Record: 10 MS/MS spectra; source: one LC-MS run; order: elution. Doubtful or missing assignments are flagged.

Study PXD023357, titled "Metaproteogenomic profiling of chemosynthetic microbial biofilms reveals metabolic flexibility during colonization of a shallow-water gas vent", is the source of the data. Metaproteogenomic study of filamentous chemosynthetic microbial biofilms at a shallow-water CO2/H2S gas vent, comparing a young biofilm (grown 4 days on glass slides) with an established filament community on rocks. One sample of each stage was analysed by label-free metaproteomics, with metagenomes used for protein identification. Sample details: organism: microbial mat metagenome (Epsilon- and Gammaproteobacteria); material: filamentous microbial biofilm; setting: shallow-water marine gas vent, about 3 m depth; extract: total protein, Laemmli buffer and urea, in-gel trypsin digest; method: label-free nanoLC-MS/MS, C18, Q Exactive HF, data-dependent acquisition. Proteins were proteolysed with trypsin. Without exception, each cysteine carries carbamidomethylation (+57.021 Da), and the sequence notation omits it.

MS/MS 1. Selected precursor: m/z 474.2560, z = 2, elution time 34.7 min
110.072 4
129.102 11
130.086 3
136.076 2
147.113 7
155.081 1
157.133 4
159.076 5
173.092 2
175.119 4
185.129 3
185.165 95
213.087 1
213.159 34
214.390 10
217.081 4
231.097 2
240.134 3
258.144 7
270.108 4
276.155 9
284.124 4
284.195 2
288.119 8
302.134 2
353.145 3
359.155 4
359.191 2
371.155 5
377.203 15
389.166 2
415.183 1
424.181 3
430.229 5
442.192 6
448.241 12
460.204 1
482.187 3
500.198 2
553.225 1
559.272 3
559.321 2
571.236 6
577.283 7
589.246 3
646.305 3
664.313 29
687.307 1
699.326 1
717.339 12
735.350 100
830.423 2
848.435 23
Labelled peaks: none
Potential peptides: not identified
Neutral mass: 946.497 Da

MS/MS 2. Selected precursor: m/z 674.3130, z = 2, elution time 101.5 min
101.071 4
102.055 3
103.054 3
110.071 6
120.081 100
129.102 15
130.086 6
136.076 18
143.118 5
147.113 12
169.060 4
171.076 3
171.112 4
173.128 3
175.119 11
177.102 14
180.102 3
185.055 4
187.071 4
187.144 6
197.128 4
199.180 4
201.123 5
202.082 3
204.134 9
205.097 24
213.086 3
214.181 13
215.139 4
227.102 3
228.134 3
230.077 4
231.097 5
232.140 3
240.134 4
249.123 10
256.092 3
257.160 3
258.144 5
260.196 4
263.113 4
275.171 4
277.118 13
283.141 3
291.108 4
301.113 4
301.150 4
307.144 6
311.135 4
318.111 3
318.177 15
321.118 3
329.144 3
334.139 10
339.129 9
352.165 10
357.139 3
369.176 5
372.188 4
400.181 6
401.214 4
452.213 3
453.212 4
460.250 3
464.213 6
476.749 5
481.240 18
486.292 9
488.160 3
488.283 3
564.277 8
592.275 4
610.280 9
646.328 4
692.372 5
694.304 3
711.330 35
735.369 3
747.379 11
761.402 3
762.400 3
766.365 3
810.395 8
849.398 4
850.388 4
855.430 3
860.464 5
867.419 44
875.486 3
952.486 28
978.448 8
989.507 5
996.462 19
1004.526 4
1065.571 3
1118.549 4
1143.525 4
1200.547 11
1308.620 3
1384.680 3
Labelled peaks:
102.055 E immonium
175.119 y1
202.082 a2
230.077 b2
232.140 y2
460.250 y4
488.160 b4
646.328 y5
747.379 y6
860.464 y7
989.507 y8
1118.549 y9
Potential peptides: {"NN(deam)EEITWVEGR": 0.60, "N(deam)NEEITWVEGR": 0.30}
Neutral mass: 1346.611 Da

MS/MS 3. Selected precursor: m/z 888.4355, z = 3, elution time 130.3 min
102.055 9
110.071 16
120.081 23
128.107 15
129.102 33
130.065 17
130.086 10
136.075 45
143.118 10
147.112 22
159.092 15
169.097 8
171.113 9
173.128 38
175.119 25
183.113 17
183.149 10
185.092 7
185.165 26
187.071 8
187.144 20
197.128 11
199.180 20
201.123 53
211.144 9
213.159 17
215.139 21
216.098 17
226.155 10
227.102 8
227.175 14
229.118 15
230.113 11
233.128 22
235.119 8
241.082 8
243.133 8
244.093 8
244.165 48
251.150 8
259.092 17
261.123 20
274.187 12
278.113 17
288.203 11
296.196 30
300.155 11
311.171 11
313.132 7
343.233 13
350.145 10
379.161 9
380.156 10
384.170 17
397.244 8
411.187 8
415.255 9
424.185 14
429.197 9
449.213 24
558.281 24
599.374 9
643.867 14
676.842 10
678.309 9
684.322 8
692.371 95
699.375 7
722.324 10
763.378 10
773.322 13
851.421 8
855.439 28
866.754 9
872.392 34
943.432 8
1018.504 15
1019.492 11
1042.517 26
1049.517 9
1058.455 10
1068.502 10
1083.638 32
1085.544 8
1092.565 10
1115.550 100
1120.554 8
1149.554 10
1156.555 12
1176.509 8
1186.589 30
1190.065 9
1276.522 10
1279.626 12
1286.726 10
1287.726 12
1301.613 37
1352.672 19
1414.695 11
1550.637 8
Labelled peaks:
102.055 E immonium
110.071 H immonium
129.102 y1-H2O
130.086 y1-NH3
136.075 Y immonium
147.112 y1
173.128 a2
183.113 b2-H2O
201.123 b2
226.155 y2-H2O
244.165 y2
296.196 b3-H2O
300.155 int IDA
343.233 y3
350.145 int PHD
424.185 int PYY
429.197 int EIDA
449.213 int PHDV
558.281 y9 2+
692.371 y6
773.322 int PYYPHD
855.439 y7
1018.504 y8
1115.550 y9
1120.554 b10
1186.589 y10
1301.613 y11
1414.695 y12
Potential peptides: {"VTIINYE(me)GSEEIDAPYYPHDVPK": 0.35, "VTIINYEGSE(me)EIDAPYYPHDVPK": 0.35, "VTIINYEGSEE(me)IDAPYYPHDVPK": 0.15, "none of these": 0.15}
Neutral mass: 2662.285 Da

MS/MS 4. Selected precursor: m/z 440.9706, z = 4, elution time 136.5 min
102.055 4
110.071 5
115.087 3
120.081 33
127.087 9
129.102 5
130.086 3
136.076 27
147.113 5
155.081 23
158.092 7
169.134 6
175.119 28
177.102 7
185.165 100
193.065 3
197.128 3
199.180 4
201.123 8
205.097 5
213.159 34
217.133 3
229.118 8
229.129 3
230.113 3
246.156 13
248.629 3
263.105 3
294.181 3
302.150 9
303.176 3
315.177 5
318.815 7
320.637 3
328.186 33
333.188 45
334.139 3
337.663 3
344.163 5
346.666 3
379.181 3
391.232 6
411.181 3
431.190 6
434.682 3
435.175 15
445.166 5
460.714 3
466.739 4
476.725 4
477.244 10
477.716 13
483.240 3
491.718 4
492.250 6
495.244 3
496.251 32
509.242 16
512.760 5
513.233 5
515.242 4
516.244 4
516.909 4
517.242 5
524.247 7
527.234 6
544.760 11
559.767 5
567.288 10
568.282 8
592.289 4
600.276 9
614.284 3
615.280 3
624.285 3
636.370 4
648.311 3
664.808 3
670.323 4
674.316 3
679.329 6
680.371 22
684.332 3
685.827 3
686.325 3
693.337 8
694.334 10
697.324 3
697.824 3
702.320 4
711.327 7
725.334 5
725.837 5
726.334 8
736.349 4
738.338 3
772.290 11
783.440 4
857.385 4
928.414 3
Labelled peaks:
120.081 F immonium
127.087 int PG-CO
136.076 Y immonium
155.081 int PG
158.092 y1-NH3
169.134 int VP-CO
175.119 y1
177.102 int GF-CO
185.165 a2
197.128 int VP
205.097 int GF
213.159 b2
229.129 y2-NH3
246.156 y2
248.629 y4 2+
302.150 int PGF
315.177 y3-H2O
333.188 y3
344.163 int PVM(ox)
496.251 y4
567.288 y5
592.289 y11-CH4SO 2+
615.280 y11-H2O 2+
624.285 y11 2+
680.371 y6
694.334 y13-CH4SO 2+
697.824 y12 2+
726.334 y13 2+
738.338 b7
Potential peptides: {"LVPGFEAPVM(ox)LAYSAR plus an aluminium ion in place of three protons (+23.958 Da), site not determined": 0.85, "none of these": 0.15}
Neutral mass: 1759.853 Da

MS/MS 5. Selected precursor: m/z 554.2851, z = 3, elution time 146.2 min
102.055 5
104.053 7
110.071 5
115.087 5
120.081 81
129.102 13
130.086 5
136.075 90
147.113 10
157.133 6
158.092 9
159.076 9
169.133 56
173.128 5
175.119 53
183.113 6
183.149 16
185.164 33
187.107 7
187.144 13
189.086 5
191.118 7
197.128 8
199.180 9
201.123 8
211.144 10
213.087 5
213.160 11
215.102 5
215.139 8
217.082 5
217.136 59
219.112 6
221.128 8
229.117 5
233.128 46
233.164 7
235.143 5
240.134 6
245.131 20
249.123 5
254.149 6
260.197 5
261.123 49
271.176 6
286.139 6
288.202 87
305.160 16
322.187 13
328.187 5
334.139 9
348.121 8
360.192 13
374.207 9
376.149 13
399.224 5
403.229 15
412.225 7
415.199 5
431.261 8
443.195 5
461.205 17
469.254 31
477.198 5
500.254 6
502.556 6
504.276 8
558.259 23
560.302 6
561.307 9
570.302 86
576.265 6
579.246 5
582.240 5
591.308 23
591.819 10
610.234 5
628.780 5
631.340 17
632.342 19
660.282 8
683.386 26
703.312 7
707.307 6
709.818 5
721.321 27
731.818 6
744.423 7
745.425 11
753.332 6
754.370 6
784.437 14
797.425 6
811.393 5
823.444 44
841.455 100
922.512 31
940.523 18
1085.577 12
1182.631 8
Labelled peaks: none
Potential peptides: unknown
Neutral mass: 1659.833 Da

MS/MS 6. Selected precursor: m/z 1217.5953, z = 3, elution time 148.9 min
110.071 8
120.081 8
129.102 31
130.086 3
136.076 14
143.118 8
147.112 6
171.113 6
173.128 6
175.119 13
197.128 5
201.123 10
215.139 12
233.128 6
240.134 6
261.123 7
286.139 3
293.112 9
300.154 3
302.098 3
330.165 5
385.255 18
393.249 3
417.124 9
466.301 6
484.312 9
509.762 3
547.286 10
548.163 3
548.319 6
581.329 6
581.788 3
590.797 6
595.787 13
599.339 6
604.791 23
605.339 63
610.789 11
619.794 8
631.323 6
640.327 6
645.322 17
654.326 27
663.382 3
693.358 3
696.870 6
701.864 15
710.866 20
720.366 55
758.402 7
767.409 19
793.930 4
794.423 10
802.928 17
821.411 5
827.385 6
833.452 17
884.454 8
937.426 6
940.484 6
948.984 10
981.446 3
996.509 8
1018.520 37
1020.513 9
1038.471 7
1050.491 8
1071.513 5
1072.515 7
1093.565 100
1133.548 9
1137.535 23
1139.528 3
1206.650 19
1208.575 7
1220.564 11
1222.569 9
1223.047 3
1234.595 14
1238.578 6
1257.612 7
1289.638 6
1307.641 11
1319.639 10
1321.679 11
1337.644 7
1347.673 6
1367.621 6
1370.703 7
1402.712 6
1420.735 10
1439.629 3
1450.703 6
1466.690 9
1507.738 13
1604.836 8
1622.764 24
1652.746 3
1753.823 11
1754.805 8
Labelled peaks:
110.071 H immonium
136.076 Y immonium
175.119 y1
215.139 a2
286.139 int LN(deam)G
302.098 int GED
385.255 y3
466.301 b4-H2O
484.312 b4
547.286 y9 2+
548.319 y4
581.329 b5-H2O
599.339 b5
605.339 y5
720.366 y6
833.452 y7
996.509 y8
1072.515 b18 2+
1093.565 y9
1206.650 y10
1223.047 b21 2+
1321.679 y11
1507.738 y13
Potential peptides: {"ELKLDDLDDHVILAYEM(ox)NGEDLPYLN(deam)GYPLR": 0.45, "ELKLDDLDDHIVLAYEM(ox)NGEDLPYLN(deam)GYPLR": 0.40, "none of these": 0.15}
Neutral mass: 3649.764 Da

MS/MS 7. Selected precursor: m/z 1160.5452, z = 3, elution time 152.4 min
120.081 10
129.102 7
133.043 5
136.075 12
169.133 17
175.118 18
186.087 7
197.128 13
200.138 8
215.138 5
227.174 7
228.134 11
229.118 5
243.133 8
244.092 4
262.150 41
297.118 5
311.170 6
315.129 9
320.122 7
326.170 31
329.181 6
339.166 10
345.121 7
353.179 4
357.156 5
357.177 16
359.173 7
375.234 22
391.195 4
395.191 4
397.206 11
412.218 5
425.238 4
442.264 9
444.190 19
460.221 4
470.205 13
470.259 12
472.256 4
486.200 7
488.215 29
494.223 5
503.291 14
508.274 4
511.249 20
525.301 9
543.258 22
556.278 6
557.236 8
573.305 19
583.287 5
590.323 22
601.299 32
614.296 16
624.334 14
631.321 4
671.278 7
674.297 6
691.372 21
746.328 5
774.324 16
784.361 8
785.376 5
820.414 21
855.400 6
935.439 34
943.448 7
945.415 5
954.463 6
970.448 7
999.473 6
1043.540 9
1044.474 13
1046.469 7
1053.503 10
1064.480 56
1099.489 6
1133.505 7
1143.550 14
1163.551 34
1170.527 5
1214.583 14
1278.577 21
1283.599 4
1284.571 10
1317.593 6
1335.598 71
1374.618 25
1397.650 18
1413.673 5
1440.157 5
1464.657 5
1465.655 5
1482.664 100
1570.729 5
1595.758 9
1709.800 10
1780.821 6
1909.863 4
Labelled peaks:
120.081 F immonium
133.043 C(cam) immonium
169.133 int PV-CO
175.118 y1
186.087 int AN
197.128 int PV
200.138 int NI-CO
215.138 a2
228.134 int NI
229.118 int VE
243.133 b2
244.092 int EGG
262.150 y2
297.118 int EAN-H2O
315.129 int EAN
320.122 int FGD
326.170 int PVE
329.181 a4
339.166 b4-H2O
345.121 int PSC
357.156 int CPV
357.177 b4
359.173 int CVV
375.234 y3
397.206 int PVEA
442.264 a5
444.190 int PSCV
470.259 b5
486.200 int CPVE
503.291 y4
511.249 int PVEAN
543.258 int PSCVV
573.305 a6
583.287 b6-H2O
590.323 y5
601.299 b6
614.296 int PSCVVA
624.334 int PVEANI
691.372 y6
785.376 b8
820.414 y7
855.400 y15 2+
935.439 y8
945.415 b9
1044.474 b10
1046.469 y9-H2O
1053.503 y19 2+
1064.480 y9
1133.505 y20 2+
1143.550 b11
1163.551 y10
1214.583 b12
1278.577 y11
1317.593 y12-H2O
1335.598 y12
1374.618 b13
1440.157 y26 2+
1464.657 y13-H2O
1465.655 y13-H2O isotope
1482.664 y13
1570.729 b15
1595.758 y14
1709.800 y15
1780.821 y16
1909.863 y17
Potential peptides: {"IEGGLMPSCVVACPVEANIFGDVEDETSQISR": 0.90}
Neutral mass: 3478.614 Da
Residues whose order the peaks leave open: I1-E2, P7-S8, P14-V15

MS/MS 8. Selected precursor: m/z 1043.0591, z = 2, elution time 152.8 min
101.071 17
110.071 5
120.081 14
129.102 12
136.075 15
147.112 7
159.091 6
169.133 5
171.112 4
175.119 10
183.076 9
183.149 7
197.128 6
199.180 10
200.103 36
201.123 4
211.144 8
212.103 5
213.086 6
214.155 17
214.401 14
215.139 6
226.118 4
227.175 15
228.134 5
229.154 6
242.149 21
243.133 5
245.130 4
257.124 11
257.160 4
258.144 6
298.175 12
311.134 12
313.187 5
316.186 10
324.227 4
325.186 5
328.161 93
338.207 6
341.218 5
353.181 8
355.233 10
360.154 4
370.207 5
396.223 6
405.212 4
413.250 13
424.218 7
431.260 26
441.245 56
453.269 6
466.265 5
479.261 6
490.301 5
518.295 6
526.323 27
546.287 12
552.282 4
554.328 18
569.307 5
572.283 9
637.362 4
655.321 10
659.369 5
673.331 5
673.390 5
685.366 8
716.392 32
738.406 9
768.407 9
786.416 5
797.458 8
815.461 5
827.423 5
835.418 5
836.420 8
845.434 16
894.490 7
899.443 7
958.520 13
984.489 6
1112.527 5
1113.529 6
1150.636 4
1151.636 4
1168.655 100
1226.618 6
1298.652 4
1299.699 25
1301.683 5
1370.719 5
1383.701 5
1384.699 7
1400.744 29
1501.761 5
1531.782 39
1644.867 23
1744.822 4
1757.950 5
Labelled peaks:
101.071 Q immonium
129.102 y1-H2O
147.112 y1
257.160 y2-H2O
258.144 b2
324.227 int PLL
413.250 y4-H2O
431.260 y4
453.269 int PLLE
546.287 y5
659.369 y6
685.366 b12 2+
716.392 y7
827.423 y8-H2O
845.434 y8
958.520 y9
1150.636 y11-H2O
1151.636 y11-NH3
1168.655 y11
1299.699 y12
1400.744 y13
Potential peptides: {"KEQSVITMPLLEGLDGVQK": 0.90}
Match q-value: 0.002
Neutral mass: 2084.104 Da
Residues whose order the peaks leave open: K1-E2, Q3-I6, P9-L10, G16-Q18

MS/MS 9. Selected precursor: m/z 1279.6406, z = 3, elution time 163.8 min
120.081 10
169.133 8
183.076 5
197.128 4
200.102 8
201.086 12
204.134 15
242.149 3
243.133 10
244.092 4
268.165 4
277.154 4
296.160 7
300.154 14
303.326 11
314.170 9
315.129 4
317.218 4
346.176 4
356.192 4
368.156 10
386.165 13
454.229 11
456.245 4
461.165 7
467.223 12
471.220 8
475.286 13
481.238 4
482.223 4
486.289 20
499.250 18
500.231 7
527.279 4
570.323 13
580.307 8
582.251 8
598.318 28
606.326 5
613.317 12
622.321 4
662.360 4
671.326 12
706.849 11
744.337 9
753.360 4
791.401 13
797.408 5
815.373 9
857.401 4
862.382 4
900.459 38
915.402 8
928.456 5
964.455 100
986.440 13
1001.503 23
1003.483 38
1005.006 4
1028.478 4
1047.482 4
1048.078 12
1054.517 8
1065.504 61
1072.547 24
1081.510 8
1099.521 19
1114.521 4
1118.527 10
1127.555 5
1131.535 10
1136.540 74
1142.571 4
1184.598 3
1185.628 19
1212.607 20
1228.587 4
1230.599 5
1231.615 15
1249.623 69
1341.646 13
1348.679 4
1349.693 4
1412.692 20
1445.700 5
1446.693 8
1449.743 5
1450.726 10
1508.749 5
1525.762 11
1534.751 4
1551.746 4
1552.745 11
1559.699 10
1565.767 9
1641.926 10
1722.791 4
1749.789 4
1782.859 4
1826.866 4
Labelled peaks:
120.081 F immonium
183.076 int EA-H2O
200.102 b3
201.086 int EA
204.134 y2
242.149 int IQ
243.133 int EL
244.092 int GAD
296.160 int IEA-H2O
300.154 int ADL
314.170 int IEA
315.129 int AGAD
317.218 y3
356.192 int AGNI
368.156 b5-H2O
386.165 b5
475.286 y5
481.238 b6-H2O
499.250 b6
570.323 a7
580.307 b7-H2O
598.318 b7
622.321 y6
753.360 y7
857.401 b10
900.459 y9-CH4SO
964.455 y9
986.440 b11
1001.503 y10-CH4SO
1065.504 y10
1072.547 y11-CH4SO
1081.510 b12-H2O
1099.521 b12
1118.527 y11-H2O
1136.540 y11
1185.628 y12-CH4SO
1212.607 b13
1231.615 y12-H2O
1249.623 y12
1341.646 b14
1412.692 b15
1449.743 y14
1525.762 b16
1782.859 y34 2+
1826.866 y17
Potential peptides: {"AAGADLVGSDELIEAIQAGNIDFDTVIATPNMM(ox)GTLGK via the M+2 peak": 0.30, "AAGADLVGSDELIEAIQAGNIDFDTVIATPNM(ox)MGTLGK via the M+2 peak": 0.30, "AAGADIVGSDELIEAIQAGNIDFDTVIATPNM(ox)MGTLGK via the M+2 peak": 0.30}
Neutral mass: 3835.900 Da (M+2 peak)

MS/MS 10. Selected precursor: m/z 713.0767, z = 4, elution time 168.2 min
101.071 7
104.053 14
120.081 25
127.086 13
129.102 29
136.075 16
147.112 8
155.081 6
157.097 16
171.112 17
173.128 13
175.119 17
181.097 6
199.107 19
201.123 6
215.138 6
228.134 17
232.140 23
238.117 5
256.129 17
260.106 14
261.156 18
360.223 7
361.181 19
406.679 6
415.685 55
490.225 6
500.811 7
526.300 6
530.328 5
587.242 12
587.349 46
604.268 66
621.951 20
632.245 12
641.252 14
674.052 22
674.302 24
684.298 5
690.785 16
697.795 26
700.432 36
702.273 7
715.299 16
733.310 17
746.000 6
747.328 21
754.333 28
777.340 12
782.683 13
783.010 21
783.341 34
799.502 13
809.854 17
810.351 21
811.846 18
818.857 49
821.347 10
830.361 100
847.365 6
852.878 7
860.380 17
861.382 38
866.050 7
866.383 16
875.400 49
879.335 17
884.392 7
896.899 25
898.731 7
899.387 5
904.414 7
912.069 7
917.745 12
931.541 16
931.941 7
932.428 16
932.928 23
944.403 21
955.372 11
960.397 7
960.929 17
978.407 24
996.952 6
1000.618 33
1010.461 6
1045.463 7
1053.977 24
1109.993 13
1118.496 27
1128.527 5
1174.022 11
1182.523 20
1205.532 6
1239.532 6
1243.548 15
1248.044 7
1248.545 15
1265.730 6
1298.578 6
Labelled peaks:
101.071 Q immonium
104.053 M immonium
129.102 a2
157.097 b2
175.119 y1
181.097 y3 2+
232.140 y2
238.117 int GPT-H2O
256.129 int GPT
361.181 y3
406.679 y7-H2O 2+
415.685 y7 2+
490.225 y4
587.242 y5-NH3
604.268 y5
632.245 y11-H2O 2+
641.252 y11 2+
674.052 y23 4+
674.302 y23 4+ isotope
697.795 y12 2+
715.299 y6-H2O
733.310 y6
754.333 y13 2+
809.854 y14-NH3 2+
810.351 y14-NH3 2+ isotope
830.361 y7
944.403 y8
1128.527 y10
1174.022 y20-NH3 2+
1182.523 y20 2+
1239.532 y21-NH3 2+
1248.044 y21 2+
1248.545 y21 2+ isotope
1298.578 y22 2+
Potential peptides: {"VGPTMEEDELIQLIDALNPENEEGR + a calcium ion in place of two protons (+37.947 Da) (site open)": 0.90}
Neutral mass: 2848.278 Da